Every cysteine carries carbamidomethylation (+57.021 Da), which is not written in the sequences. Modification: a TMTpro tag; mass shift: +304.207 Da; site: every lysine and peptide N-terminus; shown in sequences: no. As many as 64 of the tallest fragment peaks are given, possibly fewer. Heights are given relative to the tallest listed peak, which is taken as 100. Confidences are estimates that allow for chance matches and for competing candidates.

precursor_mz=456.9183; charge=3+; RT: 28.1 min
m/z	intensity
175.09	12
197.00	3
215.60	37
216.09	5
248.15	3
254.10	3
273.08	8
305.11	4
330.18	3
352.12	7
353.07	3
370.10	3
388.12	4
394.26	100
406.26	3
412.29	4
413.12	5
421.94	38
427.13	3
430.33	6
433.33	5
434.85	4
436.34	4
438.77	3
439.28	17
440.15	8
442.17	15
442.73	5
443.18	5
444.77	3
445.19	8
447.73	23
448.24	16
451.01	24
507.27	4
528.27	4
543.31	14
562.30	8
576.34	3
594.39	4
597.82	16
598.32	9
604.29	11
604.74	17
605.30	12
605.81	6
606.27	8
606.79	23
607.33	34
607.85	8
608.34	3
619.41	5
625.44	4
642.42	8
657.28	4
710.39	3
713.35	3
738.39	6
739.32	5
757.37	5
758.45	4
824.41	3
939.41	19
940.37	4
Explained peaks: y1 (175.09); y3 (430.33); y3++ (215.60); y4++ (273.08); b1 (406.26); b2 (507.27); b3 (594.39); b5 (824.41); b6 (939.41); b8++ (597.82); b3-H2O (576.34); precursor-H2O+++ (451.01); b6 iso1 (940.37)
Interpretation: TTSTEDVRR
Est. probability: 0.99
PTMs: only the fixed ones | Theoretical neutral mass: 1367.7329 Da | Error: +0.1 ppm | Explained intensity: 22% | Backbone bonds with an ion: 6 of 8 | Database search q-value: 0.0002 | Protein's organism: Streptomyces formicae | Order taken from the database: T4-E5, V7-R8

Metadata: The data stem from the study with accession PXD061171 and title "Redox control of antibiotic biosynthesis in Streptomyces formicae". Sample organism: Streptomyces formicae. Sample details: material: whole-cell biomass; medium: SFM agar; time: 5 days growth. Digest: trypsin. Instrument: Orbitrap Eclipse (fragmentation by CID). Fragment masses are of low resolution, good to about 0.5 m/z.